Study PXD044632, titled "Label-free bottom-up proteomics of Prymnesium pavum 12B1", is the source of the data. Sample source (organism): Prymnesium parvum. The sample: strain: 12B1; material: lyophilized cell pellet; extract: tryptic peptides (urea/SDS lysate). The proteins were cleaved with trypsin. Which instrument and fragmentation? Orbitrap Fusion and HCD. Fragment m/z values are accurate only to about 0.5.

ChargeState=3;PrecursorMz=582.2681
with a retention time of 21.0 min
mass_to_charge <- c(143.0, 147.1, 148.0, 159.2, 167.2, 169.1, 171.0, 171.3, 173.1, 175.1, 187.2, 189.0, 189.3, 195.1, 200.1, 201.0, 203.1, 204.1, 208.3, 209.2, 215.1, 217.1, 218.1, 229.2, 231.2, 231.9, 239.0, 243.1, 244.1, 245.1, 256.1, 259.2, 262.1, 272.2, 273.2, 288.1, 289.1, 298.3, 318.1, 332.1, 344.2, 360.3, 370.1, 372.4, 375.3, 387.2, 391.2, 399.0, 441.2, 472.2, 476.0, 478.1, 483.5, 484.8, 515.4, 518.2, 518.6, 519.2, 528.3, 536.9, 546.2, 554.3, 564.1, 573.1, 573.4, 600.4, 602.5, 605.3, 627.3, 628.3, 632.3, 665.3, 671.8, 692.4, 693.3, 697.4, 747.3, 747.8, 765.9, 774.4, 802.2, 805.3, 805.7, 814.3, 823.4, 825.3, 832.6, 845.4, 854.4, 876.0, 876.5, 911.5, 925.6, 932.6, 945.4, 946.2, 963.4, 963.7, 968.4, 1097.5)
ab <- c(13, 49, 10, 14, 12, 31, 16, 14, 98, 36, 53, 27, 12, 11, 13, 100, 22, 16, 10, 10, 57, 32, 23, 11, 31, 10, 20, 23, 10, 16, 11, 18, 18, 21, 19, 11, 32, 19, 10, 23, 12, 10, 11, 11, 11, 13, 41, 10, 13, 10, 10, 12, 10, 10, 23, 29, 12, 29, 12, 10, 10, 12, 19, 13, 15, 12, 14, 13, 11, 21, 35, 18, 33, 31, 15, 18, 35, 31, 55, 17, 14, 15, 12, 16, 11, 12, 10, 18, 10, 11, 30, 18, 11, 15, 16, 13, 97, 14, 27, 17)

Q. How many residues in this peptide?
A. 18 residues in total.

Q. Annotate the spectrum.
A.
147.1 y1
289.1 y3
515.4 y5
774.4 y8
911.5 y9
968.4 y10
484.8 y10++
1097.5 y11
628.3 y13++
671.8 y14++
765.9 y16++
823.4 y17++
215.1 b2
536.9 b11++
187.2 a2
288.1 a3

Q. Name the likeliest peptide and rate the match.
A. VDTSSSAEGHTSAPEAAK
Chance of being right: 0.99
Other candidates: n/a

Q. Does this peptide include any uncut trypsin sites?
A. Missed sites: 0.